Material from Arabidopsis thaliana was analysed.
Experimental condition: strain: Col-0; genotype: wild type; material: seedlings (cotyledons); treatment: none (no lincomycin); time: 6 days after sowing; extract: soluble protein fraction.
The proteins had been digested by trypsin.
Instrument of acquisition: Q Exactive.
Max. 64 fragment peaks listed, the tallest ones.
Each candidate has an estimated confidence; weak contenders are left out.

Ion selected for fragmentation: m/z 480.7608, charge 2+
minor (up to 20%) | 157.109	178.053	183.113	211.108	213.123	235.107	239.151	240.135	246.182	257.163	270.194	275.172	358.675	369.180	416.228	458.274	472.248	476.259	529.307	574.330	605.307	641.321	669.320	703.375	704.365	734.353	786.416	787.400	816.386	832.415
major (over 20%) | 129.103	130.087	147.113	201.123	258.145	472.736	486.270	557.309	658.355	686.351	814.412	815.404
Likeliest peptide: RISEAEQK (99%)
Calculated monoisotopic mass: 959.5036 Da | Error: +3.6 ppm | Cleavages seen: 5 of 7 | Neutral mass: 959.507 Da | Residues whose order the peaks leave open: R1-I2, S3-E4
What each peak is: 129.103 is y1-18, 130.087 is y1-17, 147.113 is y1, 183.113 is internal IS-18, 201.123 is internal IS, 257.163 is y2-18, 258.145 is y2-17, 270.194 is b2, 275.172 is y2, 458.274 is a4, 472.248 is precursor-17^2, 486.270 is b4, 557.309 is b5, 658.355 is a6, 669.320 is b6-17, 686.351 is b6, 786.416 is a7, 814.412 is b7